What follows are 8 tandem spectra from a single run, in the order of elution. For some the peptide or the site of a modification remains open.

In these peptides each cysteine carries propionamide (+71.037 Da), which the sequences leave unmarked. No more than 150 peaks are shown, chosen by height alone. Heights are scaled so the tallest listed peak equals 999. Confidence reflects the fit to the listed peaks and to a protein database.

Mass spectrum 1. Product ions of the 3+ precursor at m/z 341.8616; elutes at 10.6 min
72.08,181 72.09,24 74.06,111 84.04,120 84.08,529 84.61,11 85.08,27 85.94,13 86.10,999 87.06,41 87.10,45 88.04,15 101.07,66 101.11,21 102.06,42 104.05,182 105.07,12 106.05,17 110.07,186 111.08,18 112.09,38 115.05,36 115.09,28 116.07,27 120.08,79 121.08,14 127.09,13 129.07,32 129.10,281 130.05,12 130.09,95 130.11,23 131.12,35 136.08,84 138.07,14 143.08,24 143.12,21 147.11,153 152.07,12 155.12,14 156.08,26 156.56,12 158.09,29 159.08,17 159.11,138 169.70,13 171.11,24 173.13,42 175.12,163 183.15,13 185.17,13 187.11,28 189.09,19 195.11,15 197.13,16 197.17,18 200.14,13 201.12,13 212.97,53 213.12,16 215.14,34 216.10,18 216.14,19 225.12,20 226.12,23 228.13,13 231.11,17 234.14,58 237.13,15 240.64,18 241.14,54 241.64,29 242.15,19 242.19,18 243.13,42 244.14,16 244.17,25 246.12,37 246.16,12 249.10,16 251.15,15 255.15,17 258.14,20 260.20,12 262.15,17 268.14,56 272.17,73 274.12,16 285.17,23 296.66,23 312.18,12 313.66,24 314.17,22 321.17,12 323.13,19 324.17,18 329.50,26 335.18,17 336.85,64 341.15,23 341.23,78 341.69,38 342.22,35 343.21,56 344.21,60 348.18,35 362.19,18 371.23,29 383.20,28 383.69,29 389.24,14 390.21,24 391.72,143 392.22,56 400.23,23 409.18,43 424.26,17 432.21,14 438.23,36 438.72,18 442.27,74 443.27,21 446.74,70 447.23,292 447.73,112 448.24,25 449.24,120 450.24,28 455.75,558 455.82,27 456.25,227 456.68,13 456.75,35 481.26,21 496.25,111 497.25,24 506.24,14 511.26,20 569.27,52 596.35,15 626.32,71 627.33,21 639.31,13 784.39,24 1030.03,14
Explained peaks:
84.04 immonium E-H2O
86.10 immonium L/I
87.10 immonium L/I iso1
101.07 immonium Q
102.06 immonium E
112.09 immonium R-NH3
158.09 y1-NH3
175.12 y1
225.12 b2-NH3
242.15 b2
255.15 y2-NH3
272.17 y2
313.66 y5 2+
383.20 y3-NH3
391.72 y6 2+
392.22 y6 2+ iso1
400.23 y3
446.74 y7-H2O 2+
447.23 y7-NH3 2+
447.73 y7-NH3 2+ iso1
448.24 y7-NH3 2+ iso2
455.75 y7 2+
456.25 y7 2+ iso1
456.75 y7 2+ iso2
511.26 y4-H2O
626.32 y5
627.33 y5 iso1
Rank 1: LQRPEQPR, very likely
Molecular formula: C43H74N16O13
Error: +0.8 ppm
Cleavages seen: 6 of 7
Protein: Golgi integral membrane protein 4 (GOLIM4, E1BAB5)
Residues: 469-476
Species: Bos taurus
Neutral mass: 1022.563 Da
Likely interfering peptide: KLEAMTNSK [z=3] - y1 147.11, y2 234.14, b2 242.19, y3 348.18, b3 371.23, b4 442.27, y4 449.24

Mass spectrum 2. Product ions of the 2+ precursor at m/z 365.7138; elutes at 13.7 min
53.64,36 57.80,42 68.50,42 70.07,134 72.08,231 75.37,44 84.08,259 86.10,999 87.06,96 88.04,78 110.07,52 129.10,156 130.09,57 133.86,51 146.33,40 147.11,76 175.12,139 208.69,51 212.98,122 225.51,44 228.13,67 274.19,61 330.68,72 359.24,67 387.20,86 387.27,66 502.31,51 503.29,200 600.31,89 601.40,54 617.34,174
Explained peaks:
86.10 immonium L/I
87.06 immonium N
175.12 y1
228.13 b2
359.24 y3
503.29 y5
600.31 y6-NH3
617.34 y6
Rank 1: LNGSALR, likely
Neutral mass: 729.413 Da

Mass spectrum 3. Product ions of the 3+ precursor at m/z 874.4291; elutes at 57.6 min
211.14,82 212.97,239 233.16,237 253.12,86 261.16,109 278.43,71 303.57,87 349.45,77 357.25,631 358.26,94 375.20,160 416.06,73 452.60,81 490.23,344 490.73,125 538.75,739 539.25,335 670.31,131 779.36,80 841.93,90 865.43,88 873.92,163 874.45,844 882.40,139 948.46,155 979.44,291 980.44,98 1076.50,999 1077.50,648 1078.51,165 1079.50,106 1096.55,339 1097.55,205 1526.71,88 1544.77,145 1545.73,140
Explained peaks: no assignments
Rank 1: no peptide assigned
Neutral mass: 2620.265 Da

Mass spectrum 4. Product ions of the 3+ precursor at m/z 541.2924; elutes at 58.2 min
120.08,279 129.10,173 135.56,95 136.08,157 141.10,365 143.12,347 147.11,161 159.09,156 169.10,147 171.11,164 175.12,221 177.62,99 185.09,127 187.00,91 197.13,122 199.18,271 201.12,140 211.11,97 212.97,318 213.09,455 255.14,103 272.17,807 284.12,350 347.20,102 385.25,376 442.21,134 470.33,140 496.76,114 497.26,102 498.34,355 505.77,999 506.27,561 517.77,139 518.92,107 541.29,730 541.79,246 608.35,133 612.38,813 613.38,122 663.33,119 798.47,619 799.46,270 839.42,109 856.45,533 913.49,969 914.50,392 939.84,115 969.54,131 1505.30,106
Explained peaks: no assignments
Rank 1: no reliable match
Neutral mass: 1620.855 Da

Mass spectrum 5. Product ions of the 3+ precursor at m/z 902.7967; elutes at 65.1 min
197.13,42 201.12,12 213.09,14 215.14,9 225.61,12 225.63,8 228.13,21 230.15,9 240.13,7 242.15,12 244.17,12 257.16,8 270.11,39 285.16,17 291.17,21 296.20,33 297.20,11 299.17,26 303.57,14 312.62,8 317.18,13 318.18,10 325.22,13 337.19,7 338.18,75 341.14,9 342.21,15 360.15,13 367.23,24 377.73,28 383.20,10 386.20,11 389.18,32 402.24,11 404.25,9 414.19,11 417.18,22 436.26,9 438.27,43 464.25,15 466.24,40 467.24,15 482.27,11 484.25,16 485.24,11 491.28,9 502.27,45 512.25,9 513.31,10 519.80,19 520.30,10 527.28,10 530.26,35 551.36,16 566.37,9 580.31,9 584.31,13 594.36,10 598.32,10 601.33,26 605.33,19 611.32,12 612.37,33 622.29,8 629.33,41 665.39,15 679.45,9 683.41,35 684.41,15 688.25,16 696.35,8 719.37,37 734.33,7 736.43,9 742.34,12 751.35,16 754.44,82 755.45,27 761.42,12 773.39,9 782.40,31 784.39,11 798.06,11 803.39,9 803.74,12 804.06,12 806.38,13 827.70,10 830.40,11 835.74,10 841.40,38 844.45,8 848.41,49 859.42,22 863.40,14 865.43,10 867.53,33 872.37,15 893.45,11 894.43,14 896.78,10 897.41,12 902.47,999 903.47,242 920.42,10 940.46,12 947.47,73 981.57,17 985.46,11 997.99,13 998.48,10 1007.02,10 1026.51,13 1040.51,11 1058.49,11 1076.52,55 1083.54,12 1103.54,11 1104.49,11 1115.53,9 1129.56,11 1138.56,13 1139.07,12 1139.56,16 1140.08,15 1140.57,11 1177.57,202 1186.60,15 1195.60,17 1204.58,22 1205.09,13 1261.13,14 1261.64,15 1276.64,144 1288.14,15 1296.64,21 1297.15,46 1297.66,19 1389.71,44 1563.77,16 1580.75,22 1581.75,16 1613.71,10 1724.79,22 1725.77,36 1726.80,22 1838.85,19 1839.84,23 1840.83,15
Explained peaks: no assignments
Rank 1: unidentified
Neutral mass: 2705.368 Da
Part of the spectrum fits: GPDFLVTEVENGGSLGSK [z=2] - b3 270.11, y3 291.17, y4 404.25, b4 417.18, y5 491.28, b5 530.26, y7 605.33, b6 629.33, y8 719.37, y9 848.41, b8 859.42, y10 947.47, y11 1076.52, y12 1177.57, y13 1276.64, y14 1389.71

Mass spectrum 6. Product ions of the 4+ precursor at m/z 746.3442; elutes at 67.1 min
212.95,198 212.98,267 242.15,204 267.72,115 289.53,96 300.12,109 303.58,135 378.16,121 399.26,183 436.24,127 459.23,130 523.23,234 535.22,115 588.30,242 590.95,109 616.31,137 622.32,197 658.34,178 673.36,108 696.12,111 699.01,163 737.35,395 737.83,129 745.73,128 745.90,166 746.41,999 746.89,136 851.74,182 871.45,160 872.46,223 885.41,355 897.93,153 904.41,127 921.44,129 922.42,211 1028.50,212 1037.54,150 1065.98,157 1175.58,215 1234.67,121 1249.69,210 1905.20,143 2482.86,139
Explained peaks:
588.30 y9 2+
622.32 y5
673.36 y11 2+
699.01 y17 3+
737.35 y6
897.93 y15 2+
1028.50 y8
1175.58 y9
Rank 1: EAETDNLDHYTNAYAVFYKDVNAYR, very likely
Molecular formula: C133H188N34O45
Error: +0.3 ppm
Cleavages seen: 7 of 24
Protein: Glycine N-acyltransferase-like protein (GLYATL3, E1BI09)
Residues: 62-86
Species: Bos taurus
Neutral mass: 2981.348 Da

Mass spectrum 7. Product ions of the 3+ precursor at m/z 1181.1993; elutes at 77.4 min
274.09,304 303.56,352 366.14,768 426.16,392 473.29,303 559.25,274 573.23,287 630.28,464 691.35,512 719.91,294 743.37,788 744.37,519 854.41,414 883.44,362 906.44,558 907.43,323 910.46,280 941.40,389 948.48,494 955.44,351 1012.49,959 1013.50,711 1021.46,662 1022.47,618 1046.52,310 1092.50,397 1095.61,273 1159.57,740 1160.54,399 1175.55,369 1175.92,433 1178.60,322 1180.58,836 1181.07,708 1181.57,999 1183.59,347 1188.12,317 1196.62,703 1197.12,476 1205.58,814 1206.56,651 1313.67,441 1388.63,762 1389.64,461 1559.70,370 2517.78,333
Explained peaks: no assignments
Rank 1: unidentified
Neutral mass: 3540.576 Da

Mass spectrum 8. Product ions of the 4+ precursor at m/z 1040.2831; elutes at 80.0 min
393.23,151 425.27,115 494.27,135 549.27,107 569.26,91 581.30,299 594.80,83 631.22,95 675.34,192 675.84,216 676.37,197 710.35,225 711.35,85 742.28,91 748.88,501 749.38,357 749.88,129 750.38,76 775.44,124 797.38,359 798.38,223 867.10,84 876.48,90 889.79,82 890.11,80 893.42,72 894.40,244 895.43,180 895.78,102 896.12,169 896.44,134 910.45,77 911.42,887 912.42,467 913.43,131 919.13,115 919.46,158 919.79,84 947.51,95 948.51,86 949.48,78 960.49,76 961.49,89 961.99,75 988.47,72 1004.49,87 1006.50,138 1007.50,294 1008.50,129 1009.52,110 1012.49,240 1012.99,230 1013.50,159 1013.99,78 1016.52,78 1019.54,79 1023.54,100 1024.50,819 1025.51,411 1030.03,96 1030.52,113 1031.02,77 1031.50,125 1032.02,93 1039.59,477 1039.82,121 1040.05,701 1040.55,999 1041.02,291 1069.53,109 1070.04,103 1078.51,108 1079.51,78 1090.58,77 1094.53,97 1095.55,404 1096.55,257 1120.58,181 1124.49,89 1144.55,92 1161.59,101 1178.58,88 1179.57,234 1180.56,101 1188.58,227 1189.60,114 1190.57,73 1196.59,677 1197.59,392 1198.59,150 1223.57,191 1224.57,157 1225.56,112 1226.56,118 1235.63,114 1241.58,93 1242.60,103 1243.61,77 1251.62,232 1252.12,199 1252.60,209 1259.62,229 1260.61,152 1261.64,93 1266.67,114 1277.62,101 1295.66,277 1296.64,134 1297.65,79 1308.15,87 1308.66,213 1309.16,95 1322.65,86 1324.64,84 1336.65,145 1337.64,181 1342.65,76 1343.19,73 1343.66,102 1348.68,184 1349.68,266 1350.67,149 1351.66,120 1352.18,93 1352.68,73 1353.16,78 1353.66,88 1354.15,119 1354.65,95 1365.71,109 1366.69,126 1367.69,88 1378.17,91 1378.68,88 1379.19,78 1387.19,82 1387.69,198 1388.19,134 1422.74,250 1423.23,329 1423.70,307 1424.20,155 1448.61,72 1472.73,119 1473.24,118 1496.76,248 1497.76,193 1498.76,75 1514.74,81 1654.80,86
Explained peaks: no assignments
Rank 1: none found
Neutral mass: 4157.103 Da

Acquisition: The sample analysed here came from Bos taurus. Protease for the digest: trypsin. Spectra from Q Exactive HF.